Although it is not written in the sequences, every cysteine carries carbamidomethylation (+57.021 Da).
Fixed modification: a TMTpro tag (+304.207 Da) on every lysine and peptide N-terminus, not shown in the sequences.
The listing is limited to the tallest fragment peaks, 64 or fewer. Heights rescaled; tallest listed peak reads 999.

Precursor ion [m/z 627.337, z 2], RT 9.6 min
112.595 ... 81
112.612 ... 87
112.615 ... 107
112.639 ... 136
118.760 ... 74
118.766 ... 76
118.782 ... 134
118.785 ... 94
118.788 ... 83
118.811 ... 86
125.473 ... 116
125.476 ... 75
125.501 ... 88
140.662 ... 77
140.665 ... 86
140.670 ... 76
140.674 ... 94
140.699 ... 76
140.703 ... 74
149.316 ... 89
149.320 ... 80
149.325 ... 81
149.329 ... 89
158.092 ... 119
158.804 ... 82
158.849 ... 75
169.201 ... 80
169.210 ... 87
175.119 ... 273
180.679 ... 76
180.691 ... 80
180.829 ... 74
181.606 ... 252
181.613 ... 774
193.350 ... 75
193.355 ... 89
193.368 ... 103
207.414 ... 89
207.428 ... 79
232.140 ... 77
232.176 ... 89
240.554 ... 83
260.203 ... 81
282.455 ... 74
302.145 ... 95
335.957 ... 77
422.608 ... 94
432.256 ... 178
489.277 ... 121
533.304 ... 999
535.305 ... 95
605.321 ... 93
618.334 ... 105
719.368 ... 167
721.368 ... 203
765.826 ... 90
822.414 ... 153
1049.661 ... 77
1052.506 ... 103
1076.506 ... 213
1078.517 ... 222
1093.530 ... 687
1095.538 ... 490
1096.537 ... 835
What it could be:
1. TEADTISGR 98%
Formula: C45[13C]7H89N13[15N]2O20
Theoretical neutral mass: 1252.6584 Da
Explained intensity: 25%
Bonds covered: 5 of 8
Neutral mass: 1252.659 Da
Residues whose order the peaks leave open: T1-E2, A3-D4, I6-S7
Assignments: 533.304 is y_5; 175.119 is y_1; 721.368 is b_4; 432.256 is y_4; 719.368 is y_7; 822.414 is b_5; 158.092 is y_1-NH3; 618.334 is prec-H2O 2+; 535.305 is b_2; 302.145 is y_3-NH3; 232.140 is y_2

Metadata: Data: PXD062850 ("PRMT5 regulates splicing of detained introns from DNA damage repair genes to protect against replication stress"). The analysed material came from Homo sapiens. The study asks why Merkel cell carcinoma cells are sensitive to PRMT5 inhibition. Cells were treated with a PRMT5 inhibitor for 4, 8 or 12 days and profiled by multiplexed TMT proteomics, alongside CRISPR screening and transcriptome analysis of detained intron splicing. Recorded for this sample: material: Merkel cell carcinoma cells. Digestion was done with trypsin. Acquired on Orbitrap Eclipse with HCD.